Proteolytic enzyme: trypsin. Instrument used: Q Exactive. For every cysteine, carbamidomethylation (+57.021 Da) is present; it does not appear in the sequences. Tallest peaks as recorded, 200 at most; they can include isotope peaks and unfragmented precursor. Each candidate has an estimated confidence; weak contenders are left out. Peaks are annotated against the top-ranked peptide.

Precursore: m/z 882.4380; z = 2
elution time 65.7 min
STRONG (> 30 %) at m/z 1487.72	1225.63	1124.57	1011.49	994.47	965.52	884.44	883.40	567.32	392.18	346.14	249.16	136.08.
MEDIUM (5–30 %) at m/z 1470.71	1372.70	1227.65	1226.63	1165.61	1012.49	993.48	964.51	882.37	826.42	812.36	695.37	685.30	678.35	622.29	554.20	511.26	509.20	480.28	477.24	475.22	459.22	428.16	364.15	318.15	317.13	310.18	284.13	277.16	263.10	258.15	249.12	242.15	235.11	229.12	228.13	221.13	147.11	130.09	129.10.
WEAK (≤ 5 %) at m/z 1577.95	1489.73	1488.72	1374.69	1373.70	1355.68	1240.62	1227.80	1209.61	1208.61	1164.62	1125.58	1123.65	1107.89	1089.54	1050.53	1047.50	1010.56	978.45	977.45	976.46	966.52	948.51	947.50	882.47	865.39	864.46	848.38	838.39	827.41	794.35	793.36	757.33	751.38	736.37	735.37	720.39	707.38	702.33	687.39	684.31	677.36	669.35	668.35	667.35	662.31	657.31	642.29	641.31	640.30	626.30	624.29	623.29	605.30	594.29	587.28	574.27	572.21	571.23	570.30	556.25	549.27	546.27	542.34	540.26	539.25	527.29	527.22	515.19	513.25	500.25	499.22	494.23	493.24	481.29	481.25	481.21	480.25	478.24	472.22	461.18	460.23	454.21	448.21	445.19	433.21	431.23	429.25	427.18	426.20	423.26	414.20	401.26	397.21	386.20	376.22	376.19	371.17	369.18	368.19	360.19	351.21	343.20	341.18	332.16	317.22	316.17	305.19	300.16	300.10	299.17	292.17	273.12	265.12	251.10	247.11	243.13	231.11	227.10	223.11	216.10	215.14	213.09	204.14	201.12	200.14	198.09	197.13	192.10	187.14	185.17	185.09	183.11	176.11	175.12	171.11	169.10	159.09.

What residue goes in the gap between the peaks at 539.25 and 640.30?
The interval measures 101.05 and matches threonine (T), residue mass 101.05.

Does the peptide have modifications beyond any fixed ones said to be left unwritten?
None to report.

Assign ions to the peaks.
* 147.11 = y1
* 310.18 = y2
* 423.26 = y3
* 480.28 = y4
* 567.32 = y5
* 695.37 = y6
* 826.42 = y7
* 1011.49 = y9
* 1124.57 = y10
* 1225.63 = y11
* 1372.70 = y12
* 1487.72 = y13
* 277.16 = b2
* 392.18 = b3
* 539.25 = b4
* 640.30 = b5
* 130.09 = y1-NH3
* 292.17 = y2-H2O
* 677.36 = y6-H2O
* 678.35 = y6-NH3
* 433.21 = y8-H2O²⁺
* 993.48 = y9-H2O
* 994.47 = y9-NH3
* 1208.61 = y11-NH3
* 1355.68 = y12-NH3
* 1470.71 = y13-NH3
* 622.29 = b5-H2O
* 735.37 = b6-H2O
* 249.16 = a2
* 511.26 = a4
* 171.11 = int GL
* 187.14 = int TI-CO
* 197.13 = int TI-H2O
* 198.09 = int QS-H2O
* 201.12 = int ID-CO
* 215.14 = int TI
* 216.10 = int QS
* 229.12 = int ID
* 235.11 = int DF-CO
* 242.15 = int IQ
* 258.15 = int SGL
* 263.10 = int DF
* 273.12 = int QSG
* 299.17 = int IQG
* 317.13 = int QGM
* 343.20 = int TIQ
* 346.14 = int DFT-H2O
* 364.15 = int DFT
* 376.19 = int IDF
* 386.20 = int QSGL
* 445.19 = int QGMQ
* 477.24 = int IDFT
* 136.08 = immonium Y
* 478.24 = int IDFT+i
* 481.29 = y4+i
* 540.26 = b4+i
* 641.31 = b5+i
* 736.37 = b6-H2O+i
* 827.41 = y7+i
* 1012.49 = y9+i
* 1125.58 = y10+i
* 1209.61 = y11-NH3+i
* 1226.63 = y11+i
* 1227.65 = y11+2i
* 1373.70 = y12+i
* 1488.72 = y13+i
* 1489.73 = y13+2i

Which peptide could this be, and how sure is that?
- YIDFTIQGMQSGLYK: 99%
Probable co-eluting peptide: FTSYVSIPSIGSFTQK (2+, m/z 881.46): b2 249.12, y3 376.22, b4 499.22, y6 667.35, y9 964.51